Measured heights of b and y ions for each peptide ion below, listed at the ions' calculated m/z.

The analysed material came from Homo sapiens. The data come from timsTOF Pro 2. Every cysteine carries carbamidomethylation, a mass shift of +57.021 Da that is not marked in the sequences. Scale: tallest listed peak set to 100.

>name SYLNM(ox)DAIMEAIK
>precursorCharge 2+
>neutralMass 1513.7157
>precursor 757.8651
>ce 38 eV
| ProductMz | RA | ion |
| ---: | ---: | ---: |
| 251.10 | 85 | b2 |
| 260.20 | 22 | y2 |
| 331.23 | 33 | y3 |
| 364.19 | 62 | b3 |
| 460.28 | 39 | y4 |
| 478.23 | 19 | b4 |
| 591.32 | 100 | y5 |
| 625.27 | 21 | b5 |
| 704.40 | 50 | y6 |
| 740.29 | 20 | b6 |
| 775.44 | 39 | y7 |
| 811.33 | 24 | b7 |
| 890.47 | 81 | y8 |
| 924.41 | 14 | b8 |
| 1037.50 | 19 | y9 |
| 1055.45 | 11 | b9 |
| 1151.54 | 47 | y10 |
| 1184.50 | 16 | b10 |
| 1264.63 | 8 | y11 |
| 1368.62 | 19 | b12 |
| 1427.69 | 18 | y12 |
END

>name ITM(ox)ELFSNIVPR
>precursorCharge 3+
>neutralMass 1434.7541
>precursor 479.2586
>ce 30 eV
| ProductMz | RA | ion |
| ---: | ---: | ---: |
| 215.14 | 64 | b2 |
| 272.17 | 66 | y2 |
| 371.24 | 100 | y3 |
| 484.32 | 41 | y4 |
| 491.22 | 70 | b4 |
| 598.37 | 68 | y5 |
| 604.30 | 65 | b5 |
| 685.40 | 50 | y6 |
| 751.37 | 31 | b6 |
| 832.47 | 39 | y7 |
| 945.55 | 65 | y8 |
END

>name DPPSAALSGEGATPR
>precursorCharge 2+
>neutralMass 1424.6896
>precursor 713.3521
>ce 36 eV
| ProductMz | RA | ion |
| ---: | ---: | ---: |
| 310.14 | 85 | b3 |
| 373.22 | 100 | y3 |
| 468.21 | 79 | b5 |
| 501.28 | 43 | y5 |
| 539.25 | 71 | b6 |
| 652.33 | 46 | b7 |
| 687.34 | 48 | y7 |
| 739.36 | 39 | b8 |
| 774.37 | 65 | y8 |
| 887.46 | 44 | y9 |
| 925.43 | 60 | b10 |
| 958.50 | 50 | y10 |
| 1029.53 | 19 | y11 |
| 1116.56 | 39 | y12 |
| 1213.62 | 34 | y13 |
END

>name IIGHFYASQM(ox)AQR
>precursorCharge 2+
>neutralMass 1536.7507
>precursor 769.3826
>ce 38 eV
| ProductMz | RA | ion |
| ---: | ---: | ---: |
| 284.20 | 48 | b3 |
| 303.18 | 52 | y2 |
| 374.21 | 39 | y3 |
| 421.26 | 56 | b4 |
| 521.25 | 68 | y4 |
| 568.32 | 57 | b5 |
| 649.31 | 56 | y5 |
| 731.39 | 38 | b6 |
| 736.34 | 100 | y6 |
| 802.42 | 38 | b7 |
| 807.38 | 47 | y7 |
| 889.46 | 48 | b8 |
| 970.44 | 21 | y8 |
| 1117.51 | 28 | y9 |
| 1311.59 | 26 | y11 |
END

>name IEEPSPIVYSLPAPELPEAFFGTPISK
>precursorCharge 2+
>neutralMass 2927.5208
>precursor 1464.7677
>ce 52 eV
| ProductMz | RA | ion |
| ---: | ---: | ---: |
| 444.28 | 70 | y4 |
| 556.26 | 81 | b5 |
| 653.31 | 100 | b6 |
| 749.42 | 64 | y7 |
| 766.40 | 55 | b7 |
| 865.47 | 35 | b8 |
| 1028.53 | 43 | b9 |
| 1193.62 | 48 | y11 |
| 1228.65 | 15 | b11 |
| 1532.80 | 53 | y14 |
| 1700.89 | 23 | y16 |
END

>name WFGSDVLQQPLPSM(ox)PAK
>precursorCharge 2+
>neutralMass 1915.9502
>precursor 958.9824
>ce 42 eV
| ProductMz | RA | ion |
| ---: | ---: | ---: |
| 478.21 | 45 | b4 |
| 646.32 | 100 | y6 |
| 692.30 | 18 | b6 |
| 805.39 | 5 | b7 |
| 856.46 | 36 | y8 |
| 933.45 | 36 | b8 |
| 984.52 | 44 | y9 |
| 1061.51 | 29 | b9 |
| 1112.58 | 30 | y10 |
| 1158.56 | 21 | b10 |
| 1225.66 | 16 | y11 |
| 1602.76 | 31 | b14 |
END

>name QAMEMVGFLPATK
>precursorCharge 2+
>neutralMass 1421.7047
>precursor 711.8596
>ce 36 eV
| ProductMz | RA | ion |
| ---: | ---: | ---: |
| 416.25 | 89 | y4 |
| 460.19 | 100 | b4 |
| 529.33 | 94 | y5 |
| 733.42 | 74 | y7 |
| 832.49 | 49 | y8 |
| 894.38 | 93 | b8 |
| 963.53 | 98 | y9 |
| 1092.58 | 77 | y10 |
| 1294.65 | 23 | y12 |
END

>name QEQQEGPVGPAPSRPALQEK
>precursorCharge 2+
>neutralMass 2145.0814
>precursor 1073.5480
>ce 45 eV
| ProductMz | RA | ion |
| ---: | ---: | ---: |
| 643.27 | 41 | b5 |
| 700.29 | 30 | b6 |
| 841.49 | 71 | y7 |
| 953.43 | 100 | b9 |
| 1025.57 | 82 | y9 |
| 1250.69 | 99 | y12 |
END

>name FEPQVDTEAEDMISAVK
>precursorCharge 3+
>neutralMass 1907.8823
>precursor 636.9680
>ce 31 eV
| ProductMz | RA | ion |
| ---: | ---: | ---: |
| 277.12 | 13 | b2 |
| 374.17 | 32 | b3 |
| 404.25 | 62 | y4 |
| 446.73 | 71 | y8^2 |
| 502.23 | 43 | b4 |
| 517.33 | 72 | y5 |
| 597.29 | 100 | y11^2 |
| 601.30 | 61 | b5 |
| 648.37 | 48 | y6 |
| 716.33 | 34 | b6 |
| 763.40 | 49 | y7 |
| 817.37 | 47 | b7 |
| 892.44 | 41 | y8 |
| 946.42 | 17 | b8 |
| 963.48 | 50 | y9 |
| 1146.49 | 32 | b10 |
| 1308.60 | 25 | y12 |
| 1407.67 | 14 | y13 |
END

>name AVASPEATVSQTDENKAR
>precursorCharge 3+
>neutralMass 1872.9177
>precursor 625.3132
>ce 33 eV
| ProductMz | RA | ion |
| ---: | ---: | ---: |
| 329.18 | 43 | b4 |
| 524.75 | 76 | y9^2 |
| 574.29 | 56 | y10^2 |
| 617.34 | 61 | y5 |
| 624.81 | 60 | y11^2 |
| 626.31 | 33 | b7 |
| 660.33 | 51 | y12^2 |
| 773.38 | 100 | y14^2 |
| 816.89 | 51 | y15^2 |
| 833.41 | 46 | y7 |
| 852.41 | 78 | y16^2 |
| 913.46 | 17 | b10 |
| 961.47 | 16 | y8 |
| 1048.50 | 49 | y9 |
END

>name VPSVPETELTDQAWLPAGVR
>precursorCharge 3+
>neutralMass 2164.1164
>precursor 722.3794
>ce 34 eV
| ProductMz | RA | ion |
| ---: | ---: | ---: |
| 284.16 | 25 | b3 |
| 306.70 | 24 | y6^2 |
| 383.23 | 24 | b4 |
| 499.28 | 40 | y9^2 |
| 499.30 | 100 | y5 |
| 607.32 | 35 | y11^2 |
| 609.32 | 15 | b6 |
| 612.38 | 25 | y6 |
| 710.37 | 40 | b7 |
| 798.46 | 61 | y7 |
| 839.41 | 23 | b8 |
| 869.50 | 14 | y8 |
| 891.95 | 13 | y16^2 |
| 952.50 | 36 | b9 |
| 997.56 | 16 | y9 |
| 1053.55 | 35 | b10 |
| 1112.58 | 17 | y10 |
| 1168.57 | 16 | b11 |
| 1296.63 | 21 | b12 |
| 1367.67 | 12 | b13 |
END

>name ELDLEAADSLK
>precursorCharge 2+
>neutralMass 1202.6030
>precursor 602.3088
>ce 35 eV
| ProductMz | RA | ion |
| ---: | ---: | ---: |
| 260.20 | 50 | y2 |
| 347.23 | 100 | y3 |
| 358.16 | 75 | b3 |
| 462.26 | 62 | y4 |
| 471.24 | 61 | b4 |
| 533.29 | 72 | y5 |
| 600.29 | 34 | b5 |
| 604.33 | 57 | y6 |
| 733.37 | 41 | y7 |
| 846.46 | 58 | y8 |
| 961.48 | 60 | y9 |
END

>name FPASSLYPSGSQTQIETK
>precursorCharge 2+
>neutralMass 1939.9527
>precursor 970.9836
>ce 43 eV
| ProductMz | RA | ion |
| ---: | ---: | ---: |
| 377.20 | 78 | y3 |
| 490.23 | 36 | b5 |
| 603.31 | 50 | b6 |
| 618.35 | 46 | y5 |
| 719.39 | 69 | y6 |
| 766.38 | 49 | b7 |
| 934.48 | 100 | y8 |
| 950.46 | 62 | b9 |
| 1175.59 | 82 | y11 |
| 1323.62 | 9 | b13 |
| 1338.65 | 61 | y12 |
| 1625.80 | 39 | y15 |
END